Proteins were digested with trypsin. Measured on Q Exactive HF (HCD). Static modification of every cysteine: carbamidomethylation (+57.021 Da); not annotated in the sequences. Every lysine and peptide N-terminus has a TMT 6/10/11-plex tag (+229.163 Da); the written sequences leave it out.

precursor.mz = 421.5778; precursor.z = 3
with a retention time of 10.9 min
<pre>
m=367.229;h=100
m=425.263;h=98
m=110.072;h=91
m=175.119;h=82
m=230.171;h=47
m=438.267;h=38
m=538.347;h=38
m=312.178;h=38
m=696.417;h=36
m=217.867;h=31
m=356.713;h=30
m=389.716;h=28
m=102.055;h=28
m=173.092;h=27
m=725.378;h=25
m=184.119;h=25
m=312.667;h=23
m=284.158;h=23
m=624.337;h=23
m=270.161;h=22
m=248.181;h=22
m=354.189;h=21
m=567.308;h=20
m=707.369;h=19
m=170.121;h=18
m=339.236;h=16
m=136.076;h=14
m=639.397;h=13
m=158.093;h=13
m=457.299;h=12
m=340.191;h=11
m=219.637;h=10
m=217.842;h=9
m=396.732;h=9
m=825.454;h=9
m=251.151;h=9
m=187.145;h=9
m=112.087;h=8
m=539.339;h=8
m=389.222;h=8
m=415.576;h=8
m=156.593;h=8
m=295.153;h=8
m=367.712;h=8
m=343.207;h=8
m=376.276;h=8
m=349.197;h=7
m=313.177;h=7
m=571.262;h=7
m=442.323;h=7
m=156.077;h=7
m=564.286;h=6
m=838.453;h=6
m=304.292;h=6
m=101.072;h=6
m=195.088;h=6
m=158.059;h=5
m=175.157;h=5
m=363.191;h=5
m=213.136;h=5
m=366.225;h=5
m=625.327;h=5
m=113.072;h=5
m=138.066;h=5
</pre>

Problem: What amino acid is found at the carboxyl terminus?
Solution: Arginine, i.e. R.

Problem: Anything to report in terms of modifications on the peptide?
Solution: No.

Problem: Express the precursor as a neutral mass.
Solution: (m/z − 1.00728) × 3 = 1261.712 Da.

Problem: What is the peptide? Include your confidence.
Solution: HAEGTILHR
How sure: 0.99

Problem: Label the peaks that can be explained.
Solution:
b(1): 367.23
y(3): 425.26
imm. H: 110.07
y(1): 175.12
intact tag: 230.17
b(2): 438.27
y(4): 538.35
y(2): 312.18
y(6): 696.42
imm. E: 102.06
b(5): 725.38
b(1) 2+: 184.12
b(4) 2+: 312.67
b(3) 2+: 284.16
b(4): 624.34
b(5)-H2O 2+: 354.19
b(3): 567.31
b(5)-H2O: 707.37
a(1): 339.24
y(5): 639.40
y(1)-NH3: 158.09
b(2) 2+: 219.64
y(7): 825.45
int LH: 251.15
imm. R-NH3: 112.09
precursor-H2O 3+: 415.58
y(2) 2+: 156.59
y(2)-NH3: 295.15
b(5) 2+: 363.19
y(3) 2+: 213.14

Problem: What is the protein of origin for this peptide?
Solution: Coronin-7 (Coro7, O35828), residues 472 to 480.

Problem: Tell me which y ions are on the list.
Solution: y1, y2, y3, y4, y5, y6 and y7.